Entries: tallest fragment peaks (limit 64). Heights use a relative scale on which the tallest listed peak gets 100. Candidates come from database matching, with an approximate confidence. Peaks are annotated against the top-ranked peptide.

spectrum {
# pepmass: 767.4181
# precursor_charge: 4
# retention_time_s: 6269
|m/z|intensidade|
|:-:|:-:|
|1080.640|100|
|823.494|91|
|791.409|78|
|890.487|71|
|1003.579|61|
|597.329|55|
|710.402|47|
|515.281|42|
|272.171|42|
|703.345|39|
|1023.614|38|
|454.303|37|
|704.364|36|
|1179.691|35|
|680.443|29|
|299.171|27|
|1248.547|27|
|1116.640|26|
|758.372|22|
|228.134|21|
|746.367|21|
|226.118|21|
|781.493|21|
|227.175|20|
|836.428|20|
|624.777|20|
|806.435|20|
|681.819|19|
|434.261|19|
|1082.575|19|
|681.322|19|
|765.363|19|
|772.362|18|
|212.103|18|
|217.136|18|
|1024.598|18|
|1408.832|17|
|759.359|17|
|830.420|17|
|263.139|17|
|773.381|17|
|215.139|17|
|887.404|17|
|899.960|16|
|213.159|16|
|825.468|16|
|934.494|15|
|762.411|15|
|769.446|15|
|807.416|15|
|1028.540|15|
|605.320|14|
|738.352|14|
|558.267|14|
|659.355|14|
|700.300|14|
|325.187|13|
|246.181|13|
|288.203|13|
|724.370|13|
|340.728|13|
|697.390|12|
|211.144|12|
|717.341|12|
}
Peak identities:
y2 +VK: 246.181
y4 +ST: 434.261
y5 +Y: 597.329
y5++: 299.171
y6 +L: 710.402
y7 +L: 823.494
y9 +SI: 1023.614
y10 +G: 1080.640
y11 +V: 1179.691
y14 +GTA: 1408.832
b5: 515.281
b7 +GM: 703.345
b12: 1248.547
b12++: 624.777
b13++ +L: 681.322
b15++ +LA: 773.381
b8-H2O: 772.362
b9-NH3: 887.404
b11-H2O++: 558.267
b18-H2O++: 899.960
int. LL: 227.175
int. AVG: 228.134
b13++ 13C: 681.819
Rank 1: KSEAVGMSNQTDLLALGTAVGSILLYSTVK
Est. probability: 90%
Molecular formula: C134H228N34O45S
Theoretical neutral mass: 3065.6319 Da
Precursor error: +3.7 ppm
Intensity explained: 45%
Measured neutral mass: 3065.643 Da
Residues the ladder does not order: K1-V5, G6-M7, S8-D12, L14-A15, G17-A19, S22-I23, S27-T28, V29-K30

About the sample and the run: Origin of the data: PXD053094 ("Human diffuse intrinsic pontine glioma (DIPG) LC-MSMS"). The sample derives from Homo sapiens. Sample conditions: material: anti-Flag immunoprecipitate from whole-cell lysate; extract: Flag affinity pull-down, SDS-PAGE gel bands. The proteins had been digested by trypsin. Setup: Q Exactive HF, HCD.